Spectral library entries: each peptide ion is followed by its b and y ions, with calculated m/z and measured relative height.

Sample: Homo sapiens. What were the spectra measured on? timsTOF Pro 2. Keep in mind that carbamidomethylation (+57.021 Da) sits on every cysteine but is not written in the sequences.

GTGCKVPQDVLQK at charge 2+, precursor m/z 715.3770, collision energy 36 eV
275.171: 252 = y2
376.129: 472 = b4
388.255: 382 = y3
487.324: 224 = y4
504.223: 314 = b5
602.351: 40 = y5
603.292: 693 = b6
700.345: 454 = b7
730.409: 198 = y6
827.462: 999 = y7
926.531: 404 = y8
943.430: 32 = b9
1042.499: 234 = b10
1054.625: 332 = y9
1155.583: 379 = b11

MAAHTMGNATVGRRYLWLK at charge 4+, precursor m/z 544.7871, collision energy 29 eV
260.197: 460 = y2
512.229: 380 = b5
595.861: 557 = y9^2
646.385: 999 = y10^2
700.291: 327 = b7
722.424: 433 = y5
738.925: 588 = y12^2
767.436: 517 = y13^2
814.333: 305 = b8
832.956: 376 = y14^2
883.480: 517 = y15^2
885.371: 424 = b9

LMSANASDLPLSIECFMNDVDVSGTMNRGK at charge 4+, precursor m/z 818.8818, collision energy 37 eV
532.761: 631 = y10^2
582.296: 479 = y11^2
588.281: 305 = b6
762.351: 689 = y14^2
763.388: 373 = y7
790.340: 484 = b8
835.885: 347 = y15^2
850.420: 231 = y8
903.424: 315 = b9
915.900: 531 = y16^2
949.488: 226 = y9
980.422: 747 = y17^2
1036.964: 447 = y18^2
1064.515: 394 = y10
1080.480: 999 = y19^2
1113.561: 363 = b11
1185.548: 436 = y21^2
1200.593: 500 = b12
1278.611: 200 = y12

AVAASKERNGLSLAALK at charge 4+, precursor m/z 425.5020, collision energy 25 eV
242.150: 658 = b3
260.197: 759 = y2
313.187: 544 = b4
331.234: 461 = y3
402.271: 689 = y4
464.254: 936 = b9^2
515.355: 398 = y5
521.822: 677 = y10^2
549.307: 740 = b11^2
586.343: 929 = y11^2
592.823: 999 = b12^2
602.387: 531 = y6
650.391: 892 = y12^2
693.907: 892 = y13^2
729.425: 771 = y14^2
764.944: 828 = y15^2
813.458: 196 = b8
814.478: 247 = y16^2
927.501: 348 = b9
1171.679: 145 = y11
1184.638: 746 = b12

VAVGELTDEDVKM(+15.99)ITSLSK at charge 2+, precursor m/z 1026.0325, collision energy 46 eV
347.229: 782 = y3
535.309: 684 = y5
670.377: 999 = b7
785.404: 619 = b8
795.428: 912 = y7
1256.637: 879 = b12
1516.756: 337 = b14

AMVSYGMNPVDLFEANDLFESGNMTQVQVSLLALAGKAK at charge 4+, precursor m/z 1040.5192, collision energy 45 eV
389.185: 590 = b4
403.266: 863 = y4
552.249: 590 = b5
587.388: 280 = y6
609.270: 538 = b6
713.443: 825 = y14^2
771.509: 818 = y8
829.487: 416 = y16^2
854.354: 689 = b8
886.509: 719 = y17^2
915.019: 325 = y18^2
958.535: 454 = y19^2
971.625: 568 = y10
1023.057: 954 = y20^2
1070.693: 492 = y11
1096.591: 659 = y21^2
1165.502: 689 = b11
1198.752: 779 = y12
1210.646: 999 = y23^2
1267.668: 575 = y24^2
1278.586: 613 = b12
1425.654: 356 = b13

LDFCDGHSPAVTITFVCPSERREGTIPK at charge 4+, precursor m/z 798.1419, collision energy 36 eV
466.682: 313 = b8^2
550.727: 733 = b10^2
600.261: 407 = b11^2
635.349: 47 = y11^2
650.785: 390 = b12^2
651.244: 39 = b5
707.327: 403 = b13^2
715.364: 163 = y12^2
757.851: 510 = b14^2
764.899: 489 = y13^2
800.462: 300 = y7
838.433: 227 = y14^2
845.325: 309 = b7
888.957: 999 = y15^2
932.357: 339 = b8
945.499: 618 = y16^2
996.023: 558 = y17^2
1045.557: 604 = y18^2
1100.447: 227 = b10
1129.602: 600 = y20^2
1199.515: 480 = b11
1241.647: 116 = y22^2
1300.563: 176 = b12
1413.647: 163 = b13

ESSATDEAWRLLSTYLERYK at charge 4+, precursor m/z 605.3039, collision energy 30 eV
310.176: 451 = y2
486.761: 999 = y7^2
595.320: 150 = y4
708.404: 602 = y5
871.467: 800 = y6
914.491: 608 = y14^2

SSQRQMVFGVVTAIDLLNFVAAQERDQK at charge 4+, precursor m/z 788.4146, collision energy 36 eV
511.248: 787 = b9^2
546.299: 57 = y4
587.290: 658 = b5
675.342: 725 = y5
766.415: 719 = y13^2
817.398: 999 = b7
823.928: 399 = y14^2
874.438: 378 = y7
880.471: 435 = y15^2
915.989: 704 = y16^2
945.475: 497 = y8
964.467: 393 = b8
966.513: 274 = y17^2
1016.047: 642 = y18^2
1021.488: 399 = b9
1120.557: 248 = b10
1167.626: 513 = y21^2
1305.655: 233 = y11

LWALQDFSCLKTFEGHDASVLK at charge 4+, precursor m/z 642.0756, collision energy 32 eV
300.171: 319 = b2
371.208: 467 = b3
446.297: 550 = y4
517.334: 282 = y5
632.361: 791 = y6
727.377: 106 = b6
732.371: 657 = b12^2
802.909: 421 = y14^2
846.425: 393 = y15^2
919.959: 398 = y16^2
977.472: 999 = y17^2
1041.502: 393 = y18^2
1102.553: 379 = y10
1104.015: 458 = b19^2
1121.508: 250 = b9

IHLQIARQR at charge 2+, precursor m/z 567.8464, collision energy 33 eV
251.150: 999 = b2
364.234: 495 = b3
492.293: 378 = b4
530.316: 556 = y4
605.377: 593 = b5
643.400: 303 = y5
676.414: 401 = b6
771.458: 313 = y6
832.515: 331 = b7
884.542: 313 = y7
960.574: 546 = b8
1021.601: 313 = y8

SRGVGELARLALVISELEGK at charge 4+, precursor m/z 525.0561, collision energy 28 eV
333.177: 582 = y3
446.261: 829 = y4
457.252: 737 = b5
520.304: 598 = b10^2
555.823: 587 = b11^2
575.304: 510 = y5
586.294: 180 = b6
612.365: 767 = b12^2
661.899: 628 = b13^2
662.336: 999 = y6
718.441: 582 = b14^2
761.957: 288 = b15^2
775.420: 288 = y7
826.478: 458 = b16^2
874.488: 469 = y8